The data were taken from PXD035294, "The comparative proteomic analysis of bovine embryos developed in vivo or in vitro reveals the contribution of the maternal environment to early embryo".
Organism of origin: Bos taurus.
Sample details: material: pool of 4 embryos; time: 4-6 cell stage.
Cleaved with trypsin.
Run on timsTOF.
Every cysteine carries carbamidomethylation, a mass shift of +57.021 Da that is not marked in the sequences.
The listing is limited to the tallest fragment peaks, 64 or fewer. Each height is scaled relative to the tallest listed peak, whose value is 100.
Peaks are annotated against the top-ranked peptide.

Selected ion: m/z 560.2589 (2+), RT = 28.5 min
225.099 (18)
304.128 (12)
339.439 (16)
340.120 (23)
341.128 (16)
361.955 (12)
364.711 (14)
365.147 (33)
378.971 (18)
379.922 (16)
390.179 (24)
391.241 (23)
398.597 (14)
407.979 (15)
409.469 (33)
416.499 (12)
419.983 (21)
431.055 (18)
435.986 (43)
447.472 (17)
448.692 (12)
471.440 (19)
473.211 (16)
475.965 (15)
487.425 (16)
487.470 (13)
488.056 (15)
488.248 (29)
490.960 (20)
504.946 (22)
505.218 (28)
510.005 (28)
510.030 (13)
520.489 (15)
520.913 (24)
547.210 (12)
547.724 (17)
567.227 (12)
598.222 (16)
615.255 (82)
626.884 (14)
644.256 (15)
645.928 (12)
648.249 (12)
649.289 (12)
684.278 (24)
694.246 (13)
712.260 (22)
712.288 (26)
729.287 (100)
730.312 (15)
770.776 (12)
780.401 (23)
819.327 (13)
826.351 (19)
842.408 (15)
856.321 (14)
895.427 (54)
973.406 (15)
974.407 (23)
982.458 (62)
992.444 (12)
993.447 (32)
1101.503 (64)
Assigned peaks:
| m/z | ion |
|---|---|
| 391.241 | y3 +PFK |
| 780.401 | y6 +FQN |
| 895.427 | y7 +D |
| 982.458 | y8 +S |
| 225.099 | b2 +HS |
| 340.120 | b3 +D |
| 615.255 | b5 +FQ |
| 729.287 | b6 +N |
| 365.147 | b6^2+ |
| 826.351 | b7 +P |
| 973.406 | b8 +F |
| 488.248 | y4-NH3 |
| 598.222 | b5-NH3 |
| 712.260 | b6-NH3 |
| 390.179 | internal-FQN |
Best match: HSDFQNPFK (confidence 99%)
Modified residues: none; Chemical formula: C51H70N14O15; Backbone bonds with an ion: 7 of 8; Source protein: Coiled-coil domain containing 134 (CCDC134, E1BFW1); Position in protein: 175-183; Measured neutral mass: 1118.503 Da; Order not shown by the fragments: F4-Q5